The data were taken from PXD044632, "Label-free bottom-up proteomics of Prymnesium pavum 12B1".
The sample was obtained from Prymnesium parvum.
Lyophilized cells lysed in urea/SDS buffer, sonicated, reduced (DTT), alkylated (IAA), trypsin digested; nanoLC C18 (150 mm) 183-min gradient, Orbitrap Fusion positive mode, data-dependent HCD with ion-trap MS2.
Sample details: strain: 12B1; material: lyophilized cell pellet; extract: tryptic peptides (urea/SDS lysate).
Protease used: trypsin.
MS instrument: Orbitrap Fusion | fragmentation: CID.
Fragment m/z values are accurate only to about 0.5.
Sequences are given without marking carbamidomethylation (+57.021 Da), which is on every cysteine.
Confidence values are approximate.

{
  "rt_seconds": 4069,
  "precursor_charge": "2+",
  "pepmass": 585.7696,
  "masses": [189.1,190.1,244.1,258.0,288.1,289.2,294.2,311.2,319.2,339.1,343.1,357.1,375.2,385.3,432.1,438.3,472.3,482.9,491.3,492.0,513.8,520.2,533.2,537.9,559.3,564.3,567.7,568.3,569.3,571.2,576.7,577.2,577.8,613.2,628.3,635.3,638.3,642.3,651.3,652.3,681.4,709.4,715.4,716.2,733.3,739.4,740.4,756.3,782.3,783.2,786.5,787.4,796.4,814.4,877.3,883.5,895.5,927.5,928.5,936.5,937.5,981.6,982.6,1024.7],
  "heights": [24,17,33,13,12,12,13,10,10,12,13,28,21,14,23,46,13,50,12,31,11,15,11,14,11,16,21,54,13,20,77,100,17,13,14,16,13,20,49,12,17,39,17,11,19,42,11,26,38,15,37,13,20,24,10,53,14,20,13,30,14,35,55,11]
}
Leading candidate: TSSLMDEIM(+15.99)K
ID confidence: secure
Lower-ranked matches: none
Chemical formula: C47H83N11O19S2
Calculated mass: 1169.5308 Da
Share of listed intensity explained: 25%
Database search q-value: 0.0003
Order taken from the database: T1-S2, E7-I8, M9-K10
Fragment assignments: 189.1 [b2], 258.0 [b3-H2O], 294.2 [y2], 492.0 [y8 2+], 520.2 [b5], 576.7 [precursor-H2O 2+], 635.3 [b6], 651.3 [y5], 652.3 [y5 isotope], 782.3 [y6], 783.2 [y6 isotope], 877.3 [b8], 895.5 [y7], 982.6 [y8]